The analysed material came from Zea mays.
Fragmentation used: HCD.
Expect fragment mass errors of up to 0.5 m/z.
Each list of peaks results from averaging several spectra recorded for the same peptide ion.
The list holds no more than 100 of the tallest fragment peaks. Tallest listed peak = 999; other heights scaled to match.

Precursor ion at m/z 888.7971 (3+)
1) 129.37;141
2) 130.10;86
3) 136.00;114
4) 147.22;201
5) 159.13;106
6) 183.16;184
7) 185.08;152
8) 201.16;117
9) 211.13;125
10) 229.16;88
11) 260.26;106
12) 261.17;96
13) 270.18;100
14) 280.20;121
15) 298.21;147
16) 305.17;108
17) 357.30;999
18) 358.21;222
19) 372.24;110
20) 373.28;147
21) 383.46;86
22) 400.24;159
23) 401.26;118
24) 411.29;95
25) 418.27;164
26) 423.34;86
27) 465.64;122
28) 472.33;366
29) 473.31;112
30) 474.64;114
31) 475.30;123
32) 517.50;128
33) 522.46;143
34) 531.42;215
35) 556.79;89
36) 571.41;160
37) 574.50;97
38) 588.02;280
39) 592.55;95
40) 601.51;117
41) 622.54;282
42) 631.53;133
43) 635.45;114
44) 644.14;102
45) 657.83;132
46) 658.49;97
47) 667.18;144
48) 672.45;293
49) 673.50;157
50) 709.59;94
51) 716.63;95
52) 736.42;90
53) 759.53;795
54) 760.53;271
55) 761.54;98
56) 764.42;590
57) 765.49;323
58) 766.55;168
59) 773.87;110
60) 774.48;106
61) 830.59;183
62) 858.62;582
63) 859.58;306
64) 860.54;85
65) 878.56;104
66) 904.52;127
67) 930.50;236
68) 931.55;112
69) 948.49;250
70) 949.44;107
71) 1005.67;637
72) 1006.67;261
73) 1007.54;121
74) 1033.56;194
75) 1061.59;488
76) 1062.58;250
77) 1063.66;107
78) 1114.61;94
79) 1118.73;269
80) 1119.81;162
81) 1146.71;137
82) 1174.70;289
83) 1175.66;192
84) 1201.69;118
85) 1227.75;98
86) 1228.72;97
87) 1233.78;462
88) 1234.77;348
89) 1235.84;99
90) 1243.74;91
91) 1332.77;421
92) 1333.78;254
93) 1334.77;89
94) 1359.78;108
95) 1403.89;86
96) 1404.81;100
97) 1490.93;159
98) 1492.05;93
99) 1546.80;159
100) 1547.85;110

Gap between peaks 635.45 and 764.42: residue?
The gap equals 128.97 and corresponds to glutamate (E), which has a residue mass of 129.04.

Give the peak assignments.
mz,ion
147.22,y1+
260.26,y2+
357.30,y3+
358.21,y3+ 13C
472.33,y4+
473.31,y4+ 13C
531.42,b9++
571.41,y5+
588.02,b10++
631.53,b11++
635.45,b5+
667.18,y12++ or b12++
672.45,y6+
673.50,y6+ 13C
716.63,b13++
736.42,a6+
759.53,y7+
760.53,y7+ 13C
764.42,b6+
765.49,b6+ 13C
773.87,b14++
830.59,b15++
858.62,y8+
859.58,y8+ 13C
930.50,b8-H2O+
931.55,b8-H2O+ 13C
948.49,b8+
949.44,b8+ 13C
1005.67,y9+
1006.67,y9+ 13C
1033.56,a9+
1061.59,b9+
1062.58,b9+ 13C
1118.73,y10+
1119.81,y10+ 13C
1146.71,a10+
1174.70,b10+
1175.66,b10+ 13C
1233.78,y11+
1234.77,y11+ 13C
1332.77,b12+ or y12+
1403.89,y13+
1490.93,y14+
1492.05,y14+ 13C
1546.80,b14+
1547.85,b14+ 13C

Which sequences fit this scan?
YEREGEPSLLSAVDLFVSTVDPLK
Probability correct: 0.99

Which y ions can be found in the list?
y1, y2, y3, y4, y5, y6, y7, y8, y9, y10, y11, y13 and y14.